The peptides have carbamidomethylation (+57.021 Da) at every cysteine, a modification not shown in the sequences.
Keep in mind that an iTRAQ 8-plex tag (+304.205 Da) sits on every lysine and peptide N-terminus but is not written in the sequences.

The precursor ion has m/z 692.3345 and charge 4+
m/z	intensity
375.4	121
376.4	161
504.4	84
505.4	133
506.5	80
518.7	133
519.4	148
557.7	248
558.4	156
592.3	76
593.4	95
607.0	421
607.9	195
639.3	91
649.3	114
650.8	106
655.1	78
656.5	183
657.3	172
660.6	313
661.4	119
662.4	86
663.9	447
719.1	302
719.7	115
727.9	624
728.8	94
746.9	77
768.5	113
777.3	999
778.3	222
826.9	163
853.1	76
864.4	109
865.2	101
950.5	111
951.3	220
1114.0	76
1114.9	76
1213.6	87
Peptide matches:
* DSSEEDM[+15.9949]VVQNSNDTTSKR (prob. 90%)
Mods: oxidation on M7 | Monoisotopic mass: 2765.3235 Da | Mass error: -5.3 ppm | Share of listed intensity explained: 40% | Source protein: Bromodomain PHD finger transcription factor (Bptf, A0A8I5ZVH2)
Ions assigned:
375.4	121	none
376.4	161	none
504.4	84	none
505.4	133	none
506.5	80	none
518.7	133	y11³⁺
519.4	148	none
557.7	248	none
558.4	156	none
592.3	76	none
593.4	95	none
607.0	421	none
607.9	195	none
639.3	91	y14³⁺
649.3	114	none
650.8	106	none
655.1	78	y9-H2O²⁺
656.5	183	none
657.3	172	none
660.6	313	none
661.4	119	none
662.4	86	none
663.9	447	y9²⁺
719.1	302	y10-H2O²⁺ or y16-H2O³⁺
719.7	115	none
727.9	624	y10²⁺
728.8	94	none
746.9	77	none
768.5	113	none
777.3	999	y11²⁺
778.3	222	none
826.9	163	y12²⁺
853.1	76	none
864.4	109	none
865.2	101	none
950.5	111	none
951.3	220	none
1114.0	76	none
1114.9	76	none
1213.6	87	b8

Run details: Sample source (organism): Rattus rattus. Recorded for this sample: material: INS-1E insulinoma cells; strain: INS-1E. The proteins underwent trypsin digestion. Mass spectrometer LTQ Orbitrap Velos, fragmentation CID. Fragments were measured at unit resolution, so match them within 0.5 m/z.